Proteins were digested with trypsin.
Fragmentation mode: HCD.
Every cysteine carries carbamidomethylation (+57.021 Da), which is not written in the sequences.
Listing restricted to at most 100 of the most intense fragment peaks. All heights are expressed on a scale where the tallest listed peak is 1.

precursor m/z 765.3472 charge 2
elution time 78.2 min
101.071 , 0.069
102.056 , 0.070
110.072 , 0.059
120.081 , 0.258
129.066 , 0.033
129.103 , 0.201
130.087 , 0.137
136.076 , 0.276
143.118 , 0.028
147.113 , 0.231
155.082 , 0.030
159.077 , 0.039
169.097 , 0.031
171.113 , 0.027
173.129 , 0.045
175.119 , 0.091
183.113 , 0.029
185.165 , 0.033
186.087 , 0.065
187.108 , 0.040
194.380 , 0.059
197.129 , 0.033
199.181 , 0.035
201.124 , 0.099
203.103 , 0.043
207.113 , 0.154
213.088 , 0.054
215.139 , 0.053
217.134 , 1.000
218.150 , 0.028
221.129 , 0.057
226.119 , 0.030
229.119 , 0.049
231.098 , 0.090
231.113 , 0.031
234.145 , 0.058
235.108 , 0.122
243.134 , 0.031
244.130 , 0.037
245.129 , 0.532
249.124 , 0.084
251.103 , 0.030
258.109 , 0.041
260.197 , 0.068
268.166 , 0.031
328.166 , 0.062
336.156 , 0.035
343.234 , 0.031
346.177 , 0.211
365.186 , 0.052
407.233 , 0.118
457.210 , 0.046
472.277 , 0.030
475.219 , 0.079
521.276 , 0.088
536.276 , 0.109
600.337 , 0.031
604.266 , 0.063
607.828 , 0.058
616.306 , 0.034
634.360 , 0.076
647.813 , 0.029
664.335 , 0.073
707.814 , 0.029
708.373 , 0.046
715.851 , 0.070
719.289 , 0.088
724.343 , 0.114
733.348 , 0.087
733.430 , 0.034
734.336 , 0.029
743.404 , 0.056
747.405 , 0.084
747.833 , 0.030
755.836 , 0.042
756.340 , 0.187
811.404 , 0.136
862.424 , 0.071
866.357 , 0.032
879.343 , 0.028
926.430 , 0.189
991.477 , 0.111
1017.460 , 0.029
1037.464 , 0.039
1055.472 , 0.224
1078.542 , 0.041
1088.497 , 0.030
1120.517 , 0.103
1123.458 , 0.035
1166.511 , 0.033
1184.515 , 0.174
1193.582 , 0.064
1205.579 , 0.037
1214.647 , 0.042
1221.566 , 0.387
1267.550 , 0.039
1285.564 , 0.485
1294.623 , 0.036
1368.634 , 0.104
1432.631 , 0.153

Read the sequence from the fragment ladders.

The precursor at m/z 765.3472, charge 2+, has a neutral mass of 1528.680 Da.

y-ion series, C-terminus onward, starting at 19.018 (water plus a proton):
y1 147.113: +128.095 = K
y2 260.197: +113.084 = L/I
y3 407.233: +147.036 = M(+15.99)
y4 536.276: +129.043 = E
y5 664.335: +128.059 = Q
y6 811.404: +147.069 = F
y7 926.430: +115.026 = D
y8 1055.472: +129.042 = E
y9 1184.515: +129.043 = E
y10 1285.564: +101.049 = T
y11 1432.631: +147.067 = F
End of the y ladder to MH+: 97.06 = P

For the b series, read from the N-terminus and start from a proton (1.007):
b2 245.129: +244.122 = a gap that fits F + P, or L/I + M (order open)
b3 346.177: +101.048 = T
b4 475.219: +129.042 = E
b5 604.266: +129.047 = E
b6 719.289: +115.023 = D
b7 866.357: +147.068 = F
b9 1123.458: +257.101 = a gap that fits A + W, or C(+57.02) + P, or E + Q (order open)
MH+ less water exceeds the last b ion by 388.22, corresponding to an unread stretch

This spectrum was matched to PFTEEDFQEM[Oxidation]IK, which has a computed mass of 1528.676 Da. The mass differences alone cannot distinguish L from I.

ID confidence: 0.99
Fragment annotation: y1 = 147.113, y2 = 260.197, y3 = 407.233, y4 = 536.276, y5 = 664.335, y6 = 811.404, y7 = 926.430, y8 = 1055.472, y9 = 1184.515, y10 = 1285.564, y11 = 1432.631, b2 = 245.129, b3 = 346.177, b4 = 475.219, b5 = 604.266, b6 = 719.289, b7 = 866.357, b9 = 1123.458, y1-H2O = 129.103, y1-NH3 = 130.087, y3-CH4SO = 343.234, y4-CH4SO = 472.277, y5-CH4SO = 600.337, y6-CH4SO = 747.405, y8-CH4SO = 991.477, y8-H2O = 1037.464, y9-CH4SO = 1120.517, y9-H2O = 1166.511, y10-CH4SO = 1221.566, y10-H2O = 1267.550, y11-CH4SO = 1368.634, y11-H2O++ = 707.814, b3-H2O = 328.166, b4-H2O = 457.210, a2 = 217.134, p-CH4SO++ = 733.348, p-H2O++ = 756.340, int TE-CO = 203.103, int TE-H2O = 213.088, int FT-CO = 221.129, int TE = 231.098, int FT-H2O = 231.113, int FT = 249.124, int QE = 258.109, Imm-Q = 101.071, Imm-E = 102.056, Imm-F = 120.081